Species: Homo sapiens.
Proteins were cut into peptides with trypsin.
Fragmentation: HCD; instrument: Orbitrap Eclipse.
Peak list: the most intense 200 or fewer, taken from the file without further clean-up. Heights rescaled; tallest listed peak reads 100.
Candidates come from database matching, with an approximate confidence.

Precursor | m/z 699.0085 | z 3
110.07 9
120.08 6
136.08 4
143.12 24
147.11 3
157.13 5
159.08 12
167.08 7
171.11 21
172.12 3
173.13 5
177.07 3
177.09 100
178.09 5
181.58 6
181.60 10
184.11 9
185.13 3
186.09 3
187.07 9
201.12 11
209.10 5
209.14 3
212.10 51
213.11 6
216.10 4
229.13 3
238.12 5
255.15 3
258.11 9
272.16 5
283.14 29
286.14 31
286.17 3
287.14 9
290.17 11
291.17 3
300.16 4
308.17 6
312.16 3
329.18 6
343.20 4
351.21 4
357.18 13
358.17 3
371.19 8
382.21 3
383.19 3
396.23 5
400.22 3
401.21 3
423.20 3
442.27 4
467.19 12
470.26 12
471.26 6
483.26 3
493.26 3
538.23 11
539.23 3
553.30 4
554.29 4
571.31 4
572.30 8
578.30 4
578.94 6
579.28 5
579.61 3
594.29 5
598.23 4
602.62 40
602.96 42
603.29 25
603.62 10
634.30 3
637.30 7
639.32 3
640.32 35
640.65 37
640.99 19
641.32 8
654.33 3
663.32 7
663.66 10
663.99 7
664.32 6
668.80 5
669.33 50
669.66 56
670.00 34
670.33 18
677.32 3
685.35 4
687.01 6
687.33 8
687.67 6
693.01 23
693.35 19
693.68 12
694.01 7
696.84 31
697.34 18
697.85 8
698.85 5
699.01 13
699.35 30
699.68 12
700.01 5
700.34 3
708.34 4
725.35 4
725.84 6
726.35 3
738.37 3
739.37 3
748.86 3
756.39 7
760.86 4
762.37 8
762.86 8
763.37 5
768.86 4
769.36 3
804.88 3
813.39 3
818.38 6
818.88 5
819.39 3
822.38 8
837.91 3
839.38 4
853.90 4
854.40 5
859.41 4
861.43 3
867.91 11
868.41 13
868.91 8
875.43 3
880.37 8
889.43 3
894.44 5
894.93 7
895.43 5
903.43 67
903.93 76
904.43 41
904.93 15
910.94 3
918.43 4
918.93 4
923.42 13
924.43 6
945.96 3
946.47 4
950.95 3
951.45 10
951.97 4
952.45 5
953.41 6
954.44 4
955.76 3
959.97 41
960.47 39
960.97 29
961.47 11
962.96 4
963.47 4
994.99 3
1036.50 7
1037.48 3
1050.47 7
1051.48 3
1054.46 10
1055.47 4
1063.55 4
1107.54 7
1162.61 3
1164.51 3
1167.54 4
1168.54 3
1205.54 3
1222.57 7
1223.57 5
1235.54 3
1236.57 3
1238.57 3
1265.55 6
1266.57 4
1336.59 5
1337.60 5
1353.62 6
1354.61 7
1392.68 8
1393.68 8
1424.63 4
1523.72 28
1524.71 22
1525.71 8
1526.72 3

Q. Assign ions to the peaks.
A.
177.09 y2
903.93 b18^2 iso1
903.43 b18^2
212.10 int(PN)
904.43 b18^2 iso2
959.97 b19^2
960.47 b19^2 iso1
286.14 b3
696.84 b14^2
960.97 b19^2 iso2
283.14 int(PNA)
1523.72 b15
143.12 a2
693.01 precursor-H2O^3
1524.71 b15 iso1
171.11 b2
693.35 precursor-H2O^3 iso1
697.34 b14^2 iso1
904.93 b18^2 iso3
699.01 precursor^3
868.41 b17^2 iso1
357.18 b4
693.68 precursor-H2O^3 iso2
470.26 b5
159.08 y2-H2O
467.19 int(HVDD)
961.47 b19^2 iso3
290.17 y3
867.91 b17^2
201.12 int(LS)
258.11 int(ADA)
110.07 Imm-H
287.14 int(TNA)
184.11 int(PN-CO)
187.07 int(AD)
762.37 b15^2
371.19 int(ADAL)
1393.68 b14 iso1
1392.68 b14
868.91 b17^2 iso2
572.30 y6
762.86 y15^2
1525.71 b15 iso2
697.85 b14^2 iso2
756.39 b8
694.01 precursor-H2O^3 iso3
308.17 int(VAH)
818.38 y8
329.18 a4
213.11 int(PN) iso1
471.26 b5 iso1
209.10 int(AH)
272.16 y3-H2O
178.09 y2 iso1
173.13 int(LS-CO)
763.37 y15^2 iso1
157.13 int(AL-CO)
396.23 int(PNAL)
442.27 a5
553.30 b6-H2O
343.20 y4-H2O
963.47 y19^2 iso1
554.29 y6-H2O
571.31 b6
1063.55 b11
962.96 y19^2
685.35 b7
954.44 y19-NH3^2
300.16 int(DAL)
216.10 int(TN)
400.22 int(ALTN)
185.13 int(AL)
291.17 y3 iso1
819.39 y8 iso1
1526.72 b15 iso3
483.26 int(PNALS)
1162.61 b12
738.37 b8-H2O
739.37 b8-NH3
286.17 int(ALT)
186.09 int(NA)
423.20 int(AHVD)
172.12 b2 iso1

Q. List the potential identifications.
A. VADALTNAVAHVDDMPNALSA (very strong, 99%)

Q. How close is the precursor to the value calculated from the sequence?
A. m/z calculated: 699.0090. Resulting error: -0.7 ppm.

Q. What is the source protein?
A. Hemoglobin subunit alpha (HBA1, P69905), residues 63 to 83.